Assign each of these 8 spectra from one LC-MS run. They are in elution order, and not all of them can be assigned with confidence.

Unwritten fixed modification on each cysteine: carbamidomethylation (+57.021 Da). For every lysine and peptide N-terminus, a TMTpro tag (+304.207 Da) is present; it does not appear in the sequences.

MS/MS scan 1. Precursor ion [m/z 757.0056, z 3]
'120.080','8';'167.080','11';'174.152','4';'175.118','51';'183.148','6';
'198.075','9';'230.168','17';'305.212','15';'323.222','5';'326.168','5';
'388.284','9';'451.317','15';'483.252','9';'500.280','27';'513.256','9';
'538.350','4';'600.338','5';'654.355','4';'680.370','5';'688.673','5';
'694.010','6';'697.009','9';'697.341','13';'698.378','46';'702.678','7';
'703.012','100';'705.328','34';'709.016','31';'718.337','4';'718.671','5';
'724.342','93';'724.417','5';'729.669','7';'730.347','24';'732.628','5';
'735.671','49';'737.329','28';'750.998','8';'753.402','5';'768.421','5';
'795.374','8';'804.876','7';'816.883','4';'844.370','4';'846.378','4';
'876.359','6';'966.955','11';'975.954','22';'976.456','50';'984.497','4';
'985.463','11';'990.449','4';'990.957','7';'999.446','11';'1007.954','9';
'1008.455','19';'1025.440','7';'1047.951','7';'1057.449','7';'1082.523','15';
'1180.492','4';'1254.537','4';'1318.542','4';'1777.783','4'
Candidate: M[Oxidation]SCFSRPSMS[Phospho]PTPLDR
How sure: fairly high
Calculated mass: 2268.0063 Da
Taxon: Homo sapiens
Annotated peaks: 120.080 is Imm-F, 175.118 is y1, 305.212 is cleaved tag, 326.168 is internal PLD, 483.252 is y4-NH3, 500.280 is y4, 680.370 is y6-H2O, 698.378 is y6, 724.342 is parent-H3PO4^3, 735.671 is parent-CH4SO^3, 737.329 is b10-H3PO4^2, 750.998 is parent-H2O^3, 816.883 is y14-H3PO4^2, 846.378 is b4, 876.359 is b12-H2O^2, 985.463 is y9-H3PO4, 990.449 is b14^2, 990.957 is b14^2 isotope, 1047.951 is b15^2, 1082.523 is y10-H3PO4, 1180.492 is y10

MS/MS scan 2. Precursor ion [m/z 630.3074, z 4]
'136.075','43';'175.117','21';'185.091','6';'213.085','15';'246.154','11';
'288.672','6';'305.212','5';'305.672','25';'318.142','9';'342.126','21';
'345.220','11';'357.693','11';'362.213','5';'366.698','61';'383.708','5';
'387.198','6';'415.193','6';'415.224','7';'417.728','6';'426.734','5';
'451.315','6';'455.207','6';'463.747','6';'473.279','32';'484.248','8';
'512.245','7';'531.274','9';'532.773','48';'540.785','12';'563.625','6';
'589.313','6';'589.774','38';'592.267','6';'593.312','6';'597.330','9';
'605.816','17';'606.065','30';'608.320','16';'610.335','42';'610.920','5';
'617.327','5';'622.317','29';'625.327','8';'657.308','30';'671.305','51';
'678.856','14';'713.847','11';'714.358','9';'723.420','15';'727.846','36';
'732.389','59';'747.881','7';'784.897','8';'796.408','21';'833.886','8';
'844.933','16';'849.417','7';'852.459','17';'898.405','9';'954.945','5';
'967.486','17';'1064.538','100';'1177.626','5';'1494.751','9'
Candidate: DRSS[Phospho]PPPGYIPDELHQVAR
How sure: fairly high
Could also be: DRS[Phospho]SPPPGYIPDELHQVAR - very low
Calculated mass: 2517.2338 Da
Annotated peaks for the leading candidate: 136.075 is Imm-Y, 175.117 is y1, 185.091 is internal PD-CO, 213.085 is internal PD, 246.154 is y2, 288.672 is b2^2, 305.212 is cleaved tag, 305.672 is y5^2, 318.142 is internal PGY, 342.126 is internal PDE, 345.220 is y3, 362.213 is y6^2, 366.698 is b4-H3PO4^2, 415.193 is internal PPGY, 415.224 is b5-H3PO4^2, 417.728 is y7-H2O^2, 426.734 is y7^2, 455.207 is b5-H2O^2, 463.747 is b6-H3PO4^2, 473.279 is y4, 484.248 is y8^2, 512.245 is internal PPPGY, 531.274 is y14^3, 532.773 is y9^2, 540.785 is b8-H3PO4^2, 563.625 is y15^3, 589.313 is y10^2, 589.774 is b8^2, 592.267 is internal PDELH, 593.312 is y5-NH3, 605.816 is parent-H3PO4^4, 606.065 is parent-H3PO4^4 isotope, 610.335 is y5, 622.317 is b9-H3PO4^2, 625.327 is internal PPPGYI, 671.305 is b9^2, 678.856 is b10-H3PO4^2, 723.420 is y6, 727.846 is b10^2, 732.389 is b4-H3PO4, 747.881 is y13^2, 784.897 is b12-H3PO4^2, 796.408 is y14^2, 833.886 is b12^2, 844.933 is y15^2, 849.417 is b13-H3PO4^2, 852.459 is y7, 898.405 is b13^2, 954.945 is b14^2, 967.486 is y8, 1064.538 is y9, 1177.626 is y10, 1494.751 is y13

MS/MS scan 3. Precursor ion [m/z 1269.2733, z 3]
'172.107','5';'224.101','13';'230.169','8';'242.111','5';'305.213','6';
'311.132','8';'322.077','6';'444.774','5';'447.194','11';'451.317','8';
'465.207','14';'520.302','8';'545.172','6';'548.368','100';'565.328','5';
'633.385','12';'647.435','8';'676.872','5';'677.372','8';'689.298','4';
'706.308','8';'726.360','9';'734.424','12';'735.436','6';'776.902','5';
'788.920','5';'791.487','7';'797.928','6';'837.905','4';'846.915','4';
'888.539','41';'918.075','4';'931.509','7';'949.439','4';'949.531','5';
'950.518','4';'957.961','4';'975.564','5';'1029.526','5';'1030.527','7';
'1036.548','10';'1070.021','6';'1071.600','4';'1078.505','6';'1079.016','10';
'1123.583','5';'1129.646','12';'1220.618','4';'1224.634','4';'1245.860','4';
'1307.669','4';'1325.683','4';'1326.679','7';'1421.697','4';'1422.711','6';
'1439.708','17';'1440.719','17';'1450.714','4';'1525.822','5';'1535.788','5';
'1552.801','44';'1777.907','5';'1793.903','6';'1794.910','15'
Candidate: TNLTSQSSTTNLPGSPGSPGS[Phospho]PGS[Phospho]PGSPGSVPK
How sure: low
Could also be: TNLTSQSSTTNLPGSPGS[Phospho]PGSPGS[Phospho]PGSPGSVPK - very low
Taxon: Homo sapiens
Annotated peaks for the leading candidate: 224.101 is internal PGS-H2O, 242.111 is internal PGS, 305.213 is cleaved tag, 322.077 is internal PGS[Phospho], 444.774 is y6^2, 451.317 is y1, 520.302 is b2, 548.368 is y2, 565.328 is y9^2, 633.385 is b3, 647.435 is y3, 676.872 is y12-H3PO4^2, 677.372 is y12-H3PO4^2 isotope, 734.424 is b4, 791.487 is y5, 888.539 is y6, 931.509 is b6-H2O, 949.531 is b6, 957.961 is y18-H3PO4^2, 975.564 is y7, 1036.548 is b7, 1078.505 is y21-H3PO4^2, 1079.016 is y21-H3PO4^2 isotope, 1123.583 is b8, 1129.646 is y9, 1224.634 is b9, 1307.669 is b10-H2O, 1325.683 is b10, 1326.679 is b10 isotope, 1421.697 is b11-H2O, 1422.711 is b11-H2O isotope, 1439.708 is b11, 1440.719 is b11 isotope, 1450.714 is y12, 1535.788 is b12-NH3, 1552.801 is b12, 1793.903 is b15

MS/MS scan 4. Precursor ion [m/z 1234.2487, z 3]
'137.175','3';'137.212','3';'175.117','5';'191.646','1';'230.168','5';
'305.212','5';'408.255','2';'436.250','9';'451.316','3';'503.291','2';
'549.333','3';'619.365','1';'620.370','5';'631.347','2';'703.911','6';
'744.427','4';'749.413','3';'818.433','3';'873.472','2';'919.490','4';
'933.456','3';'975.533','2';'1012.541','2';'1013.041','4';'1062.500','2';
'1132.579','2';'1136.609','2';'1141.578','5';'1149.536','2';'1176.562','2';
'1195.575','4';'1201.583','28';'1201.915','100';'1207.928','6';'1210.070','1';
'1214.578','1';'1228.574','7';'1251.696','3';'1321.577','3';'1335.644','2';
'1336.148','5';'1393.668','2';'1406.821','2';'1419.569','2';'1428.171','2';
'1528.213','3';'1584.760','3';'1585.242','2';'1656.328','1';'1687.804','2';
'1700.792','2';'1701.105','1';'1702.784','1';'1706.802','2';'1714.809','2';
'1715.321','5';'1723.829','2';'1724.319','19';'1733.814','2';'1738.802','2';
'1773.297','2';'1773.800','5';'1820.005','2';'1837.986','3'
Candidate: MLAES[Phospho]DESGDEESVSQTDKTELQNTLR
How sure: high
Calculated mass: 3699.7320 Da
Annotated peaks: 175.117 is y1, 305.212 is cleaved tag, 408.255 is a1, 436.250 is b1, 503.291 is y4, 549.333 is b2, 620.370 is b3, 631.347 is y5, 703.911 is y9^2, 744.427 is y6, 749.413 is b4, 818.433 is b5-H3PO4, 873.472 is y7, 919.490 is y13^2, 933.456 is b6-H3PO4, 1012.541 is y15^2, 1013.041 is y15^2 isotope, 1062.500 is b7-H3PO4, 1132.579 is y17-H2O^2, 1141.578 is y17^2, 1149.536 is b8-H3PO4, 1201.583 is parent-H3PO4^3, 1201.915 is parent-H3PO4^3 isotope, 1228.574 is parent-NH3^3, 1321.577 is b10-H3PO4, 1335.644 is y21^2, 1336.148 is y21^2 isotope, 1406.821 is y9, 1419.569 is b10, 1714.809 is b26-H3PO4^2, 1715.321 is b26-H3PO4^2 isotope, 1837.986 is y13

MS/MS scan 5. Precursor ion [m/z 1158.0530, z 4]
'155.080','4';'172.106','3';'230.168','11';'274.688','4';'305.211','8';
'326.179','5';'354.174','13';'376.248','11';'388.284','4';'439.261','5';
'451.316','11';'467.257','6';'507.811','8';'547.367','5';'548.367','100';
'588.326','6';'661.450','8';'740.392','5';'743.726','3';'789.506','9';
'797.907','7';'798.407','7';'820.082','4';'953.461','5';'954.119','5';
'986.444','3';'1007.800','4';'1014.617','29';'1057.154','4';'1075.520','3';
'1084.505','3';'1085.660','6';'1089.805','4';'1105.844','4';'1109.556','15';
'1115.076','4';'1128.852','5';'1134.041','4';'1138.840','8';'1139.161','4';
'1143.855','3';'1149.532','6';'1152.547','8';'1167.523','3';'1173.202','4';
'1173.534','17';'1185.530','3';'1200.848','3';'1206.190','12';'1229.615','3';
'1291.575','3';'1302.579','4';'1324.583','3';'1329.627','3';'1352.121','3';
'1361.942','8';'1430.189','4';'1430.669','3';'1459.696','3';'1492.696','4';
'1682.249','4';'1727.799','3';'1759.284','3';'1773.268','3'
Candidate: APDTNKEDDSKDNDSES[Phospho]DYM[Oxidation]FMAPGAGAIPK
How sure: very low
Could also be: APDTNKEDDSKDNDS[Phospho]ESDYM[Oxidation]FMAPGAGAIPK - very low; APDTNKEDDSKDNDSESDY[Phospho]M[Oxidation]FMAPGAGAIPK - very low; APDTNKEDDSKDNDSESDY[Phospho]MFM[Oxidation]APGAGAIPK - very low
Taxon: Homo sapiens
Annotated peaks for the leading candidate: 155.080 is internal PG, 274.688 is y2^2, 305.211 is cleaved tag, 354.174 is internal PGAGA, 376.248 is b1, 451.316 is y1, 467.257 is internal PGAGAI, 507.811 is y8^2, 548.367 is y2, 588.326 is b3, 661.450 is y3, 740.392 is b8^2, 743.726 is b12^3, 789.506 is y5, 797.907 is b9^2, 798.407 is b9^2 isotope, 820.082 is b14^3, 1014.617 is y8, 1085.660 is y9, 1115.076 is b12^2, 1229.615 is b14^2, 1759.284 is b23-H3PO4^2

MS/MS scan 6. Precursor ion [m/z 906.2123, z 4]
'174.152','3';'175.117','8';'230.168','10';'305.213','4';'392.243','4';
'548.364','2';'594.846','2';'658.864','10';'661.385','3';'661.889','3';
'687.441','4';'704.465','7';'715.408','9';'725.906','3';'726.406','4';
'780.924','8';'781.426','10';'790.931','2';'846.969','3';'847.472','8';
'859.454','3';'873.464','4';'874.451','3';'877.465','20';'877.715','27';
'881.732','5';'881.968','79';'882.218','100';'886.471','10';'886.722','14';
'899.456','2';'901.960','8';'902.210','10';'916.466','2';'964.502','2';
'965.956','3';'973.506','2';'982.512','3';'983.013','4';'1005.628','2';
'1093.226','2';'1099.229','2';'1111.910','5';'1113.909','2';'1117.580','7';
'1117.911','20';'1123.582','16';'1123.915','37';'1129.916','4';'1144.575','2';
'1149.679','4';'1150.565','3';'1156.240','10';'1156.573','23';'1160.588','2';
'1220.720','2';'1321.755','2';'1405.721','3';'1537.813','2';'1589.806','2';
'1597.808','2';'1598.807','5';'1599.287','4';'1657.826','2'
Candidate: SFSKEELMSS[Phospho]DLEETAGSTSIPKR
How sure: low
Could also be: SFSKEELMS[Phospho]SDLEETAGSTSIPKR - low
Taxon: Homo sapiens
Annotated peaks for the leading candidate: 175.117 is y1, 305.213 is cleaved tag, 392.243 is b1, 658.864 is b6^2, 661.385 is y10^2, 661.889 is y10^2 isotope, 687.441 is y3-NH3, 704.465 is y3, 715.408 is b7^2, 725.906 is y11^2, 726.406 is y11^2 isotope, 780.924 is b8^2, 781.426 is y12-H2O^2, 846.969 is y13^2, 901.960 is parent-NH3^4, 902.210 is parent-NH3^4 isotope, 916.466 is b11-H3PO4^2, 982.512 is y16-H3PO4^2, 983.013 is y16-H3PO4^2 isotope, 1005.628 is y6, 1149.679 is y8, 1220.720 is y9, 1321.755 is y10

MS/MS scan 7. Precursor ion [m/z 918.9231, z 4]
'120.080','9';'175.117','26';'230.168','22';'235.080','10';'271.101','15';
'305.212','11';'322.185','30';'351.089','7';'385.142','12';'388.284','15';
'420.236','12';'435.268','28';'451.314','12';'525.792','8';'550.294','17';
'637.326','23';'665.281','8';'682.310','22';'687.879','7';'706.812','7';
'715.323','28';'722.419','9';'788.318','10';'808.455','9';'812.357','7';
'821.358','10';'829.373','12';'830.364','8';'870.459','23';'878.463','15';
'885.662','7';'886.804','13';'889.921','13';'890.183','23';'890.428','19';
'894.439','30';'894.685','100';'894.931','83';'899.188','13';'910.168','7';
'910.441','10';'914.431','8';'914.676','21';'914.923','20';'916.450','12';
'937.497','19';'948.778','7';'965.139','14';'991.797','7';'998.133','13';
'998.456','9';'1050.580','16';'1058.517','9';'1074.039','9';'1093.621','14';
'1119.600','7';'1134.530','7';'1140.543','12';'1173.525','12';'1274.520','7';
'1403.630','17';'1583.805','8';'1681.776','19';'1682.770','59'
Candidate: DTYSDRSGSSS[Phospho]PDSEITELKFPSINHD
How sure: low
Could also be: DTYS[Phospho]DRSGSSSPDSEITELKFPSINHD - very low; DT[Phospho]YSDRSGSSSPDSEITELKFPSINHD - very low; DTYSDRSGS[Phospho]SSPDSEITELKFPSINHD - very low
Annotated peaks for the leading candidate: 120.080 is Imm-F, 271.101 is y2, 305.212 is cleaved tag, 385.142 is y3, 420.236 is b1, 665.281 is y6-NH3, 682.310 is y6, 687.879 is y9^2, 715.323 is b11-H3PO4^2, 812.357 is y7-NH3, 821.358 is b13-H3PO4^2, 829.373 is y7, 894.439 is parent-H3PO4^4, 894.685 is parent-H3PO4^4 isotope, 894.931 is parent-H3PO4^4 2nd isotope, 914.431 is parent-H2O^4, 914.676 is parent-NH3^4, 914.923 is parent-NH3^4 isotope, 948.778 is b20^3

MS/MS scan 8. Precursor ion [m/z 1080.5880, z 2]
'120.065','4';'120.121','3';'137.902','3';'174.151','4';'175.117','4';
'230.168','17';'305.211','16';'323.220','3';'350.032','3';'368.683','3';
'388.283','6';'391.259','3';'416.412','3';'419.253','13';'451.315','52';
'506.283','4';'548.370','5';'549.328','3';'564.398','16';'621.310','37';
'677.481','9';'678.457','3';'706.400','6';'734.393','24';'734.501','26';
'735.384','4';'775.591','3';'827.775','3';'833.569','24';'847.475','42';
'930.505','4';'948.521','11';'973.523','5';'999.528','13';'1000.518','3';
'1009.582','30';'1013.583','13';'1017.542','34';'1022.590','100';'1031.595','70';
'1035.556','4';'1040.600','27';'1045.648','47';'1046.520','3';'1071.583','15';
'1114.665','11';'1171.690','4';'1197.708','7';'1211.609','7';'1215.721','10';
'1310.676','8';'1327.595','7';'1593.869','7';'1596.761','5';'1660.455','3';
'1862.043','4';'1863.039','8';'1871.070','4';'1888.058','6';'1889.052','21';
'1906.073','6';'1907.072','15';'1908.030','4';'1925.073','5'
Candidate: NSDLLTS[Phospho]PDVGLLK
How sure: high
Calculated mass: 2159.1736 Da
Annotated peaks: 305.211 is cleaved tag, 391.259 is a1, 419.253 is b1, 451.315 is y1, 506.283 is b2, 564.398 is y2, 621.310 is b3, 677.481 is y3, 706.400 is a4, 734.393 is b4, 734.501 is y4, 833.569 is y5, 847.475 is b5, 930.505 is b6-H2O, 948.521 is b6, 1017.542 is b7-H3PO4, 1031.595 is parent-H3PO4^2, 1045.648 is y7, 1071.583 is parent-H2O^2, 1114.665 is y8-H3PO4, 1215.721 is y9-H3PO4, 1327.595 is b9, 1596.761 is b12

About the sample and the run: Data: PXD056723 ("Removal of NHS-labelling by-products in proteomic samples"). Species listed for the study: Homo sapiens and Bos taurus. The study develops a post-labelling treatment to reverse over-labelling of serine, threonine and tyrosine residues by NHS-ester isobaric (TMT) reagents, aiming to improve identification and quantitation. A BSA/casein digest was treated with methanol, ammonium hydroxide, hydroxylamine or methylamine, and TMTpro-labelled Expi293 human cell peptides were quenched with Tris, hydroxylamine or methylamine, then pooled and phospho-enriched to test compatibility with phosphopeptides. Sample details: strain: Expi293; material: cell line tryptic peptides; treatment: pooled quench conditions; extract: phosphopeptide enriched (Zr IMAC); pooled channels: Tris, hydroxylamine, methylamine quench. Digested with trypsin. Spectra were acquired by HCD fragmentation; the instrument was Orbitrap Ascend.